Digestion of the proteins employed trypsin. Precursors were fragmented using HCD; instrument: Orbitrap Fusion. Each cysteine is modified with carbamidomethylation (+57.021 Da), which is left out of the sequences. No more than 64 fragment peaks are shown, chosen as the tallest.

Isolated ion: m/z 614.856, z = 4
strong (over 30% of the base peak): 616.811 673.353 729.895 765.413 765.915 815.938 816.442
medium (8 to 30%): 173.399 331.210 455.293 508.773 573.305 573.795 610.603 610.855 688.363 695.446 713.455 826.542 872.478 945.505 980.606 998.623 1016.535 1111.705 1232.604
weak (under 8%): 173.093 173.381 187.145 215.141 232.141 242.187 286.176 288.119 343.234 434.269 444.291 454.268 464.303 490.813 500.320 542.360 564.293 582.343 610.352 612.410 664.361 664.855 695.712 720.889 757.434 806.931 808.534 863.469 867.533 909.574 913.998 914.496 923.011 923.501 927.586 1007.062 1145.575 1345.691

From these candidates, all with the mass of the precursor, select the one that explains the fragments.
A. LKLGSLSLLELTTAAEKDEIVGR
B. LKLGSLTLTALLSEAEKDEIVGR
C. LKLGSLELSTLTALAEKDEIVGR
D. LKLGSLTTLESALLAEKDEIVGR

Candidate B.

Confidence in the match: confident
Ion assignments: 173.093 internal TA, 187.145 internal LT-CO, 215.141 internal LT, 232.141 y2, 242.187 b2, 286.176 internal LTA, 288.119 internal SEA, 331.210 y3, 444.291 y4, 455.293 b9-H2O(2+), 464.303 b9(2+), 490.813 b10-H2O(2+), 508.773 y9(2+), 564.293 y10-H2O(2+), 610.352 p-H2O(4+), 610.603 p-NH3(4+), 610.855 p-NH3(4+) 13C, 612.410 b6, 616.811 y11(2+), 673.353 y12(2+), 688.363 y6, 695.446 b7-H2O, 713.455 b7, 720.889 y13-H2O(2+), 729.895 y13(2+), 765.413 y14(2+), 765.915 y14(2+) 13C, 806.931 y15-H2O(2+), 808.534 b8-H2O, 815.938 y15(2+), 816.442 y15(2+) 13C, 826.542 b8, 863.469 y16-H2O(2+), 872.478 y16(2+), 909.574 b9-H2O, 913.998 y17-H2O(2+), 914.496 y17-NH3(2+), 923.011 y17(2+), 927.586 b9, 945.505 y8, 980.606 b10-H2O, 998.623 b10, 1007.062 b19(2+), 1016.535 y9, 1111.705 b11, 1145.575 y10, 1232.604 y11, 1345.691 y12